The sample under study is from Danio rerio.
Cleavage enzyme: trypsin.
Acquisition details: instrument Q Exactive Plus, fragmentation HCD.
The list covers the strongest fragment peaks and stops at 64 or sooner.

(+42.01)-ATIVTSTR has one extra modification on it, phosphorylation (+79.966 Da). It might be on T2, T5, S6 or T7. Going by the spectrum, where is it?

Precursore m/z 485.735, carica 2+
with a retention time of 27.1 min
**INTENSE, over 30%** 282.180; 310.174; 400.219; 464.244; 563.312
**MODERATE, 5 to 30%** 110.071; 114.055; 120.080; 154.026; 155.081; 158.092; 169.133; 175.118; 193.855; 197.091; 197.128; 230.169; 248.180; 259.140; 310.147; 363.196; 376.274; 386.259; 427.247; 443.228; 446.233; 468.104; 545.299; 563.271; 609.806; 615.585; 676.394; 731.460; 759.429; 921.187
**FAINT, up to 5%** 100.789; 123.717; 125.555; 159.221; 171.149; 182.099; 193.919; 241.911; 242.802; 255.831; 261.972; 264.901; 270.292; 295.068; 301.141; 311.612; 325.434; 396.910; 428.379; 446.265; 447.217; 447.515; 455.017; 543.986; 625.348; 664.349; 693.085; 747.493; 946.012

The modified site is T2, giving (+42.01)-AT(+79.97)IVTSTR. T2 fits y4 at 464.244, y5 at 563.312 and y6 at 676.394; the alternative, T5, fails to. With the modification on T2 there is a fit to y4 at 464.244, y5 at 563.312 and y6 at 676.394; with it on S6 there is not. There is a fit between y4 at 464.244, y5 at 563.312 and y6 at 676.394 and T2, and none between y4 at 464.244, y5 at 563.312 and y6 at 676.394 and T7.

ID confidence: 99%
Labelled peaks:
ion	m/z
b1	114.055
y1-NH3	158.092
y1	175.118
b2-H3PO4	197.091
y2-NH3	259.140
b2	295.068
b3-H3PO4	310.174
y3	363.196
y4-H2O	446.233
y4-NH3	447.217
y4	464.244
y5-H2O	545.299
y5	563.312
y6	676.394
y7-H3PO4	759.429